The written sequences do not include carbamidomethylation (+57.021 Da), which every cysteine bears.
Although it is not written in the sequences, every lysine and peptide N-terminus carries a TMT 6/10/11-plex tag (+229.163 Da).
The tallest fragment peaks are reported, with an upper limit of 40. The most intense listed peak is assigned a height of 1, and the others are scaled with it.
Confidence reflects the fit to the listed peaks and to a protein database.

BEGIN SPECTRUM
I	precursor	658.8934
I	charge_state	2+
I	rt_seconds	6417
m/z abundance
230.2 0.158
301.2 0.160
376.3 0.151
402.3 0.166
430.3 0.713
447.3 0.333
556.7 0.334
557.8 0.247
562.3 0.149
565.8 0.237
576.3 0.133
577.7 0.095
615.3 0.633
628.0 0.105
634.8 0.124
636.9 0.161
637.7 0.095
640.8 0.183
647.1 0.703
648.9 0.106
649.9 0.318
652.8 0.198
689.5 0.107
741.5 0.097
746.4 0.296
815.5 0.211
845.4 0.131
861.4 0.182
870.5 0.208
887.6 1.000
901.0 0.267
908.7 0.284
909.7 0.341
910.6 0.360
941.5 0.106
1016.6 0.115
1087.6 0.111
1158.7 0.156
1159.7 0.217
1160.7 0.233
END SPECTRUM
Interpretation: AEPTLEAK (confidence 99%)
Modified residues: only the fixed ones
Precursor error: -2.3 ppm
Share of listed intensity explained: 36%
Cleavages seen: 6 of 7
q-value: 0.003
Measured neutral mass: 1315.772 Da
Ions assigned: 301.2 is b1; 376.3 is y1; 402.3 is a2; 430.3 is b2; 447.3 is y2; 576.3 is y3; 649.9 is precursor-18(2+); 689.5 is y4; 741.5 is b5; 870.5 is b6; 887.6 is y6; 941.5 is b7; 1016.6 is y7

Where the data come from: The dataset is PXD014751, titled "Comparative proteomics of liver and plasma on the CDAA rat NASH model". Organism: Rattus norvegicus. Sample conditions: strain: Han Wistar (RjHan:WI); time: 12 weeks on diet; diet: CDAA and CSAA animals mixed in one TMT plex. Digestion protease: trypsin. The measurements used Orbitrap Fusion Lumos as the mass spectrometer and CID for fragmentation. Fragment tolerance: 0.5 m/z.